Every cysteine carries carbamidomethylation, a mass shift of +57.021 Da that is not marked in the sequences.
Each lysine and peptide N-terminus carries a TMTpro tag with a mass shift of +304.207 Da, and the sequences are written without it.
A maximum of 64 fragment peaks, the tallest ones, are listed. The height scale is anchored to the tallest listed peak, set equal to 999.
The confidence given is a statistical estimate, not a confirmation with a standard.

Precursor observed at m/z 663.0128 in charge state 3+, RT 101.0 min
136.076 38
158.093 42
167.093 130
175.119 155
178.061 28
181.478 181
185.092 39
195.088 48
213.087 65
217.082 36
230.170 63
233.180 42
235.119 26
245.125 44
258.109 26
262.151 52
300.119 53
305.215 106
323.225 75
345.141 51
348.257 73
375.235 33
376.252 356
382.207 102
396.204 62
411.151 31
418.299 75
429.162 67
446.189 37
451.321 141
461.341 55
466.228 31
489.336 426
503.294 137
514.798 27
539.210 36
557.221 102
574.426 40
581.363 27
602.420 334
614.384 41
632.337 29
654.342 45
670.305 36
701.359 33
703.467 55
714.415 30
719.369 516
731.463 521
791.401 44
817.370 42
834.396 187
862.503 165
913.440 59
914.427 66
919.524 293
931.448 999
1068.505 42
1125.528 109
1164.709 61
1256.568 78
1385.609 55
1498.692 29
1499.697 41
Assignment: ALLEMGHPDSEQISR (prob. 99%)
Intensity explained: 83%
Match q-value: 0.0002
Fragment ions: {"158.093": "y1-NH3", "167.093": "int. GH-CO", "175.119": "y1", "185.092": "int. PD-CO", "195.088": "int. GH", "213.087": "int. PD", "217.082": "int. SE", "235.119": "int. HP", "245.125": "y2-NH3", "258.109": "int. EQ", "262.151": "y2", "300.119": "int. PDS", "305.215": "intact tag", "345.141": "int. SEQ", "348.257": "a1", "375.235": "y3", "376.252": "b1", "429.162": "int. PDSE", "461.341": "a2", "466.228": "y8^2", "489.336": "b2", "503.294": "y4", "557.221": "int. PDSEQ", "574.426": "a3", "602.420": "b3", "632.337": "y5", "670.305": "int. PDSEQI", "701.359": "y6-H2O", "703.467": "a4", "719.369": "y6", "731.463": "b4", "817.370": "y7-NH3", "834.396": "y7", "862.503": "b5", "913.440": "y8-H2O", "914.427": "y8-NH3", "919.524": "b6", "931.448": "y8", "1068.505": "y9", "1125.528": "y10", "1256.568": "y11", "1385.609": "y12", "1498.692": "y13", "1499.697": "y13 13C"}

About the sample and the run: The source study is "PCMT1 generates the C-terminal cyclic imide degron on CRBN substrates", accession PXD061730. The study's record names Homo sapiens and Mus musculus. Recorded for this sample: run type: fraction series; material: hippocampus; tmt channels: wild type and Crbn knockout mice (4 each); fraction: 4. The sample was digested using trypsin. Data were collected with HCD fragmentation on Orbitrap Eclipse.